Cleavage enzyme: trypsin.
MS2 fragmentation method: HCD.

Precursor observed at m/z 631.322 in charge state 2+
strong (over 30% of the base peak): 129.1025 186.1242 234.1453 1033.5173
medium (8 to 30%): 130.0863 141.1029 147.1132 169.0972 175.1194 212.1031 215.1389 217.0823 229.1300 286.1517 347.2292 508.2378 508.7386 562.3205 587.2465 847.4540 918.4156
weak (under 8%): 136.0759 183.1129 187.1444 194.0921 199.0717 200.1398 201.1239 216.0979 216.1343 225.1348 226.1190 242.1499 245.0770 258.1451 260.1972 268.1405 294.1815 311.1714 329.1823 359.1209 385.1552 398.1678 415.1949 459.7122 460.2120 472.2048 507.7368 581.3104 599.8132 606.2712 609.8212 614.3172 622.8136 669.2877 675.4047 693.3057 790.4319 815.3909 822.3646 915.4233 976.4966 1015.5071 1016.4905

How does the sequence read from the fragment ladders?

Precursor (2+) at m/z 631.322: neutral mass 1260.629 Da.

Take water plus a proton (19.018) as the start and read the y series from the C-terminus:
y1 147.1132: +128.0954 = K
y2 234.1453: +87.0321 = S
y3 347.2292: +113.0839 = L/I
y5 562.3205: +215.0913 = a gap that may be N + T, or Q + S (this step gives no order)
y6 675.4047: +113.0842 = L/I
y7 790.4319: +115.0272 = D
y8 847.4540: +57.0221 = G
y9 976.4966: +129.0426 = E
y10 1033.5173: +57.0207 = G
Final y -> MH+: 228.12 = a gap that may be D + L/I, or E + V (this step gives no order)

b ions, from the N-terminus, starting at a proton (1.007):
b2 229.1300: +228.1227 = a gap that may be D + L/I, or E + V (this step gives no order)
b3 286.1517: +57.0217 = G
b4 415.1949: +129.0432 = E
b6 587.2465: +172.0516 = a gap that may be D + G (this step gives no order)
b ion 915.4233: +328.1768 = unidentified residues
The last b ion falls 328.20 short of MH+ minus water, which corresponds to unidentified residues

The steps fix (228.1227 Da)GEGDL(215.0913 Da)LSK, where a mass stands for residues that they leave open. L stands for leucine or isoleucine, which have the same mass.

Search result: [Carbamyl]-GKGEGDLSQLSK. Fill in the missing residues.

[Carbamyl]-GK accounts for the 228.1227 gap (calc. 228.122).
SQ accounts for the 215.0913 gap (calc. 215.091).
Total: 1260.631 Da calculated, 1260.629 Da from the precursor.

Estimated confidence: very high
Ion assignments:
- y1-H2O+, 129.10
- y1-NH3+, 130.09
- y1+, 147.11
- int(LS-H2O), 183.11
- int(KG), 186.12
- int(LS), 201.12
- b2-NH3+, 212.10
- int(SQ), 216.10
- y2-H2O+, 216.13
- b2+, 229.13
- y2+, 234.15
- int(QL), 242.15
- b3-H2O+, 268.14
- b3+, 286.15
- int(LSQ-H2O), 311.17
- int(LSQ), 329.18
- y3+, 347.23
- int(GEGD), 359.12
- b4-NH3+, 398.17
- b4+, 415.19
- y5+, 562.32
- y11++, 581.31
- b6+, 587.25
- prec-NH3++, 622.81
- y6+, 675.40
- y7+, 790.43
- y8+, 847.45
- b9+, 915.42
- y9+, 976.50
- y10-H2O+, 1015.51
- y10-NH3+, 1016.49
- y10+, 1033.52